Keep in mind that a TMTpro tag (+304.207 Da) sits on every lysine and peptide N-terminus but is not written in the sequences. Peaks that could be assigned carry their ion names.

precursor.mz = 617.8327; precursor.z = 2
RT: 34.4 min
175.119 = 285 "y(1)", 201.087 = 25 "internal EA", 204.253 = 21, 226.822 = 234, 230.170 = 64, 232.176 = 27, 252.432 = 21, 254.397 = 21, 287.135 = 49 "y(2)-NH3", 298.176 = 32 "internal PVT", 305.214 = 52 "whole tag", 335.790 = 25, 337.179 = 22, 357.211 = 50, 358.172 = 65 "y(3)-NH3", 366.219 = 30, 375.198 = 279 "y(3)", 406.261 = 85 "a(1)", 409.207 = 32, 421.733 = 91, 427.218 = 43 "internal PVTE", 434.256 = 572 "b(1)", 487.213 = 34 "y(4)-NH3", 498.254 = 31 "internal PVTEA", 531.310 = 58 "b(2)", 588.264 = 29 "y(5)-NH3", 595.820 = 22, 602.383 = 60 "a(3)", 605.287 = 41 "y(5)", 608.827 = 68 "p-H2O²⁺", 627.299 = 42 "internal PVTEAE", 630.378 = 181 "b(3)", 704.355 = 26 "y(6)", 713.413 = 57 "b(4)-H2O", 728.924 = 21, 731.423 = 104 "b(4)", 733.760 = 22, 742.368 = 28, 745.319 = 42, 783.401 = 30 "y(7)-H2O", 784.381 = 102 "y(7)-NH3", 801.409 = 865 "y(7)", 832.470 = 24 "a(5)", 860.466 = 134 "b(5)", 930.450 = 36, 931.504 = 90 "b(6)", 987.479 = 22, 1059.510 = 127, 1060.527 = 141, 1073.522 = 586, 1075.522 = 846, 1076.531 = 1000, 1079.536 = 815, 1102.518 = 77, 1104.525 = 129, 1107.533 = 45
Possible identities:
#1 EPVTEAER (very strong, 99%)
Formula: C46[13C]7H88N12[15N]2O19
Intensity explained: 43%
Bond coverage: 7 of 7
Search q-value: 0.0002
Order taken from the database: none

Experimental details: The protease used was trypsin. Which instrument? Orbitrap Fusion Lumos.